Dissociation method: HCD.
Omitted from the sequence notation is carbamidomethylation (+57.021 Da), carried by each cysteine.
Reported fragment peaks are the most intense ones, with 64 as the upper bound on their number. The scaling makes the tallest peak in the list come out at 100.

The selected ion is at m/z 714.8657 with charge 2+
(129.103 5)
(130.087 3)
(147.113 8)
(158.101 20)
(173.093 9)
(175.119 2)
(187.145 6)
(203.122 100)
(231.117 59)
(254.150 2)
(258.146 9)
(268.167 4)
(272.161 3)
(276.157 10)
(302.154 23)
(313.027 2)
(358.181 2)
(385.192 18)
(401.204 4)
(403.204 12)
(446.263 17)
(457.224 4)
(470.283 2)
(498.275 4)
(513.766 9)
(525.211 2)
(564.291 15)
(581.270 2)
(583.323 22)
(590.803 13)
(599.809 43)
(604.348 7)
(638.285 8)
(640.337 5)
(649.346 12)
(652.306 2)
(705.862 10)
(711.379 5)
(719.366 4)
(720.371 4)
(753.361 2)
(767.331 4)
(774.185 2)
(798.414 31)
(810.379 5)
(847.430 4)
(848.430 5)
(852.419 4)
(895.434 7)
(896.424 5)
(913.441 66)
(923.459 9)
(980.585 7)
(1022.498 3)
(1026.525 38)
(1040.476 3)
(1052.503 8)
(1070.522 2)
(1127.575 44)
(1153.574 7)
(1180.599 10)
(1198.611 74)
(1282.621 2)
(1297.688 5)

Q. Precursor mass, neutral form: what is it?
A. Taking the proton mass 1.00728 off the m/z and then multiplying by 2 gives 1427.717 Da.

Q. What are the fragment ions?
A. [(147.113, "y1"), (276.157, "y2"), (446.263, "y4"), (583.323, "y5"), (711.379, "y6"), (798.414, "y7"), (913.441, "y8"), (457.224, "y8++"), (1026.525, "y9"), (513.766, "y9++"), (1127.575, "y10"), (564.291, "y10++"), (1198.611, "y11"), (599.809, "y11++"), (1297.688, "y12"), (649.346, "y12++"), (231.117, "b2"), (302.154, "b3"), (403.204, "b4"), (1153.574, "b11"), (1282.621, "b12"), (129.103, "y1-H2O"), (130.087, "y1-NH3"), (258.146, "y2-H2O"), (895.434, "y8-H2O"), (1180.599, "y11-H2O"), (590.803, "y11-H2O++"), (640.337, "y12-H2O++"), (385.192, "b4-H2O"), (498.275, "b5-H2O"), (203.122, "a2"), (705.862, "prec-H2O++"), (173.093, "int. AT"), (254.150, "int. VAT-H2O"), (272.161, "int. VAT"), (401.204, "int. ATID")]

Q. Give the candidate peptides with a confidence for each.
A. MVATIDSQHGIEK
Estimated probability: 99%

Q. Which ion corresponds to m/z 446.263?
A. You are looking at y4 at m/z 446.263, which corresponds to the last 4 residues (GIEK), charge 1+.

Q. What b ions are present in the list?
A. b2, b3, b4, b11 and b12.

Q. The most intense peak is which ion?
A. The ion a2 gives the peak at m/z 203.122; it corresponds to the first 2 residues (MV), charge 1+, minus CO.